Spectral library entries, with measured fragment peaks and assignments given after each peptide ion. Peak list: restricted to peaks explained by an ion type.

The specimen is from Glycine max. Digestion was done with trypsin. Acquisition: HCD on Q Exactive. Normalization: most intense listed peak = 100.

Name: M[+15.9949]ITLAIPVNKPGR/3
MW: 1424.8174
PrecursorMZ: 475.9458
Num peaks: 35
157.133 21 int(LA-CO)
175.119 4 y1
185.128 8 int(LA)
187.144 15 int(IT-CO)
197.128 17 b2-CH4SO
215.139 25 int(IT)
233.131 60 a2
243.145 3 int(NK)
261.126 8 b2
286.168 3 y5++
286.176 34 int(TLA)
298.176 2 b3-CH4SO
310.212 3 int(IPV)
311.170 2 int(PVN)
312.166 2 y3-NH3
329.193 28 y3
335.702 2 y6++
344.163 3 b3-H2O
362.175 5 b3
375.716 3 y7-NH3++
381.249 2 int(AIPV)
384.229 94 y7++
439.265 2 int(PVNK)
457.287 7 y4
482.296 8 b5-CH4SO
546.294 4 b5
554.304 4 y5-NH3
571.331 35 y5
595.380 9 b6-CH4SO
659.378 2 b6
670.398 14 y6
750.423 3 y7-NH3
767.451 100 y7
880.537 2 y8
951.569 7 y9
Confidence: 99%